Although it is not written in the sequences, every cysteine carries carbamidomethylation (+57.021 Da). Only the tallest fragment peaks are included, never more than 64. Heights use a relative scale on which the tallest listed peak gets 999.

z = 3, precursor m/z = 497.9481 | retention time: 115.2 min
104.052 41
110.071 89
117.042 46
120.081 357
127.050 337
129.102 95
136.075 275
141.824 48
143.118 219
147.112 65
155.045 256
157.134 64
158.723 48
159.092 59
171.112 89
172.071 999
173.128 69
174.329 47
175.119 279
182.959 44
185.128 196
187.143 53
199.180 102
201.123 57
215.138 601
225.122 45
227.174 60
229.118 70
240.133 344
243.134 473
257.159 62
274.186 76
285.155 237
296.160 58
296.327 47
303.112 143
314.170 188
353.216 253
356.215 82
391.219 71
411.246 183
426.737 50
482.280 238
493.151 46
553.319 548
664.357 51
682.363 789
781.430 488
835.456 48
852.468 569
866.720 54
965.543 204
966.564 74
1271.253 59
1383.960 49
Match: GNLLELAVEAAHVR [0.99]
PTMs: none | Molecular formula: C65H110N20O20 | Theoretical neutral mass: 1490.8205 Da | Mass error: +1.3 ppm | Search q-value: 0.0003 | Order taken from the database: G1-N2, L4-E5
Annotated peaks:
ion	m/z
y(1)	175.119
y(2)	274.186
y(3)	411.246
y(4)	482.280
y(5)	553.319
y(6)	682.363
y(7)	781.430
y(7)++	391.219
y(8)	852.468
y(8)++	426.737
y(9)	965.543
b(2)	172.071
b(3)	285.155
y(6)-H2O	664.357
b(2)-NH3	155.045
a(3)	257.159
int(AV-CO)	143.118
int(LA-CO)	157.134
int(AV)	171.112
int(LA)	185.128
int(LL-CO)	199.180
int(VE-CO)	201.123
int(LE-CO)	215.138
int(LE-H2O)	225.122
int(LL)	227.174
int(VE)	229.118
int(LE)	243.134
int(ELA-H2O)	296.160
int(ELA)	314.170
int(LLE)	356.215
imm. H	110.071

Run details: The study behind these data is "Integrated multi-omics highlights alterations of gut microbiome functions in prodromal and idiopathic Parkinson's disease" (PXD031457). Recorded for this sample: organism: human gut metagenome; material: feces. Enzyme: trypsin. The data come from Q Exactive HF.